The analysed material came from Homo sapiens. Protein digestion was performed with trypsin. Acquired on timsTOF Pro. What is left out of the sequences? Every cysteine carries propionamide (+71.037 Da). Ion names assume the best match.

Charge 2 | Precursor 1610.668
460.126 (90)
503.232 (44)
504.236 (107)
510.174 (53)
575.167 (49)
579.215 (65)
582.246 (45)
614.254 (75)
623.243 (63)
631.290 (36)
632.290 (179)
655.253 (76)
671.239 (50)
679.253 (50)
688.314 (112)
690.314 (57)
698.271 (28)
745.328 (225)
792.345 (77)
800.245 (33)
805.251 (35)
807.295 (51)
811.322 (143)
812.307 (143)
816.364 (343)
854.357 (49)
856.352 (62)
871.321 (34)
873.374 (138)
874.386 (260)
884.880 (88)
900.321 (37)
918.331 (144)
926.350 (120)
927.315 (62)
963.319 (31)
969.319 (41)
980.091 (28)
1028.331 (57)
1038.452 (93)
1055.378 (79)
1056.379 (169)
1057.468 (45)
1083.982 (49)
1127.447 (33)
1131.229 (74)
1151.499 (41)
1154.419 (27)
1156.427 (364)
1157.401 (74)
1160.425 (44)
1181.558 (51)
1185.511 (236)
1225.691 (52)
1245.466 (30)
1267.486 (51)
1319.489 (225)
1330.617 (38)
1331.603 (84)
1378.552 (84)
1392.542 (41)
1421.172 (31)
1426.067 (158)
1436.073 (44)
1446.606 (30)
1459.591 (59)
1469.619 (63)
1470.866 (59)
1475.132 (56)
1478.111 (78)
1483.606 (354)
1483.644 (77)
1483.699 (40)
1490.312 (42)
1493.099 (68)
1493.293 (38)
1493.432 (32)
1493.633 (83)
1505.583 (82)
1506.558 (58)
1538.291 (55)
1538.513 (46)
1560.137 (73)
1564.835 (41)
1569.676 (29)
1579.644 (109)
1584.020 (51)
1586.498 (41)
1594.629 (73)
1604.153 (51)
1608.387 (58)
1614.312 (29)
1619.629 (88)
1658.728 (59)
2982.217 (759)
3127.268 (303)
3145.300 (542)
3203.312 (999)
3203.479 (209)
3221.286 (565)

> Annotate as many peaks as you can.
582.246 y5
811.322 y7
926.350 y8
1055.378 y9
1156.427 y10
1319.489 y11
1505.583 y13
1619.629 y15
503.232 b5
631.290 b6
688.314 b7
745.328 b8
816.364 b9
873.374 b10
1057.468 b12
1185.511 b13
1658.728 b20
2982.217 b32
3145.300 b33
679.253 y6-H2O
614.254 b6-NH3
856.352 b10-NH3
1483.606 b18-NH3
3127.268 b33-H2O

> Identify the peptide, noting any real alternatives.
FPSGNQGGAGPSQGSGGGTGGSVYTEDNDDDLYG
ID confidence: secure

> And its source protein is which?
Transitional endoplasmic reticulum ATPase (VCP, P55072), residues 773 to 806.

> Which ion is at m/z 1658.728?
m/z 1658.728, ion b20, the first 20 residues (FPSGNQGGAGPSQGSGGGTG), charge 1+.

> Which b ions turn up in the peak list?
b5, b6, b7, b8, b9, b10, b12, b13, b20, b32 and b33.